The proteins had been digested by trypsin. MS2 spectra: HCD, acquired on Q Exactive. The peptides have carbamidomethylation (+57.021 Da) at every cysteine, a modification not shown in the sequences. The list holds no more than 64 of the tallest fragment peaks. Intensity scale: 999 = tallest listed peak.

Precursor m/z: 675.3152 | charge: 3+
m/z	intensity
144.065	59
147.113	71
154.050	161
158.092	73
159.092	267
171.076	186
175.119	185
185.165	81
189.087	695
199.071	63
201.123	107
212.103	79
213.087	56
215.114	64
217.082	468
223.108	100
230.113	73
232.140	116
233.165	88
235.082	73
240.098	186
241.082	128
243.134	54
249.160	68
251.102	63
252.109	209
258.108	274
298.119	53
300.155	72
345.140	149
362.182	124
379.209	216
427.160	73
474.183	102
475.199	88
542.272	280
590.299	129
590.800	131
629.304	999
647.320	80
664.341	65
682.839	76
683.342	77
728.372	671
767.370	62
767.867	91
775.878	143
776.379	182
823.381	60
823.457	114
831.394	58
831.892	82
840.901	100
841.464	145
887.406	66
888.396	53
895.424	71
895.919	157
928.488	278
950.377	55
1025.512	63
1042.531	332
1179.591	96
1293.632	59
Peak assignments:
- 158.092: y1-NH3
- 159.092: Imm-W
- 175.119: y1
- 189.087: a2
- 199.071: b2-H2O
- 201.123: SL internal
- 215.114: y2-NH3
- 217.082: b2
- 223.108: SY-CO internal
- 230.113: EQ-CO internal
- 232.140: y2
- 240.098: EQ-H2O internal
- 251.102: SY internal
- 252.109: NH internal
- 258.108: EQ internal
- 345.140: b3
- 362.182: y3-NH3
- 379.209: y3
- 474.183: b4
- 542.272: y4
- 590.299: y10++
- 590.800: y10++ iso1
- 629.304: y5
- 647.320: y11++
- 682.839: y12++
- 683.342: y12++ iso1
- 728.372: y6
- 767.370: y13-NH3++
- 767.867: y13-NH3++ iso1
- 775.878: y13++
- 776.379: y13++ iso1
- 831.394: y14-H2O++
- 831.892: y14-NH3++
- 841.464: y7
- 895.424: y15-H2O++
- 895.919: y15-NH3++
- 928.488: y8
- 1025.512: y9-NH3
- 1042.531: y9
- 1179.591: y10
- 1293.632: y11
Match: SEQEWANHNSLVSYFGR (almost certain)
Elemental formula: C89H126N26O29
Precursor mass error: +2.6 ppm
Bond coverage: 15 of 16
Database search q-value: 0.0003
Residues the ladder does not order: S1-E2